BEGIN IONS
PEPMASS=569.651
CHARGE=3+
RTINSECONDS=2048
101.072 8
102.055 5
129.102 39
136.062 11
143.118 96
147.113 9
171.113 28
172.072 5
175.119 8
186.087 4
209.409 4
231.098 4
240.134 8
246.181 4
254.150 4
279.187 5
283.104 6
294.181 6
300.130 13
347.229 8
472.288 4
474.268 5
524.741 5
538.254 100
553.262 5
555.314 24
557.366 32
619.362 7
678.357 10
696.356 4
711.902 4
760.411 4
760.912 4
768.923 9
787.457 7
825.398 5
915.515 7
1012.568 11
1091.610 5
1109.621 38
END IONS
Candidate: GLNGQKPPGATEPITVK [99%]
Modifications: none
Theoretical neutral mass: 1705.9363 Da
Share of listed intensity explained: 70%
Cleavages seen: 11 of 16
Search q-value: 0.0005
Organism: Mus musculus
Residues whose order the peaks leave open: G1-L2, G4-Q5, G9-A10, T11-E12, P13-I14
Fragment annotation: [(101.072, "imm. Q"), (102.055, "imm. E"), (129.102, "y(1)-H2O"), (143.118, "a(2)"), (147.113, "y(1)"), (171.113, "b(2)"), (172.072, "NG internal"), (186.087, "GQ internal"), (231.098, "TE internal"), (246.181, "y(2)"), (279.187, "y(5) 2+"), (300.130, "NGQ internal"), (347.229, "y(3)"), (553.262, "PPGATE internal"), (555.314, "y(11) 2+"), (557.366, "y(5)"), (619.362, "y(12) 2+"), (678.357, "b(7)-NH3"), (711.902, "y(14) 2+"), (760.411, "y(15)-NH3 2+"), (760.912, "y(15)-NH3 2+ iso1"), (768.923, "y(15) 2+"), (787.457, "y(7)"), (915.515, "y(9)"), (1012.568, "y(10)"), (1091.610, "y(11)-H2O"), (1109.621, "y(11)")]

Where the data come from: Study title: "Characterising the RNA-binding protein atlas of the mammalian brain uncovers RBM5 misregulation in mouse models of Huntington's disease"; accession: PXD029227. Sample from Mus musculus. Brain hemispheres were dissociated to single cells, UV254-cross-linked or not, lysed in GndHCl and LysC-digested. Lysates were pre-cleared with empty beads (some samples), pulled down with oligo(dT), RNase-treated and trypsin-digested. Peptides were desalted on SCX/C18 StageTips and run by nanoLC-MS/MS on a Q Exactive HF with HCD DDA top12. Sample details: material: brain hemisphere dissociated cells; genotype: wild type (R6/2 littermate); treatment: UV cross-linked (254 nm); extract: oligo(dT) pull-down of RNA-bound peptides; method: Q Exactive HF, C18 nanoLC, DDA. Peptides were generated by digestion with trypsin. Which fragmentation method? HCD.